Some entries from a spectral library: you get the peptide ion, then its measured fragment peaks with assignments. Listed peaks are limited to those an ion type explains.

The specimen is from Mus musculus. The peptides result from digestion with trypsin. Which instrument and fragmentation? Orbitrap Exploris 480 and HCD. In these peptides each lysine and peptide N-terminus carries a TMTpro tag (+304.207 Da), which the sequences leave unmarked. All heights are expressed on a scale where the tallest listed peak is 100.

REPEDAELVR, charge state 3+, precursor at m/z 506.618
158.094; 19 y1-NH3
175.120; 100 y1
231.163; 16 b1 2+
257.163; 12 y2-NH3
274.190; 10 y2
295.685; 12 b2 2+
387.275; 24 y3
466.248; 42 b5 2+
501.768; 12 b6 2+
516.318; 17 y4
566.289; 77 b7 2+
573.337; 41 b2-NH3
587.356; 90 y5
622.831; 28 b8 2+
702.384; 41 y6
813.417; 15 y7-H2O
831.427; 15 y7
928.481; 58 y8
1039.516; 9 y9-H2O
1057.524; 30 y9
1131.570; 14 b7
Estimated confidence: near certain

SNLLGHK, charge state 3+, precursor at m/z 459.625
167.094; 10 internal-GH-CO
195.089; 11 internal-GH
294.696; 25 y2 2+
305.217; 23 cleaved tag
323.207; 10 y3 2+
392.250; 12 b1
451.324; 69 y1
478.298; 12 a2
488.283; 6 b2-H2O
506.294; 100 b2
588.384; 15 y2
591.384; 32 a3
619.379; 59 b3
645.406; 37 y3
704.469; 4 a4
732.464; 12 b4
758.491; 7 y4
789.486; 17 b5
Estimated confidence: near certain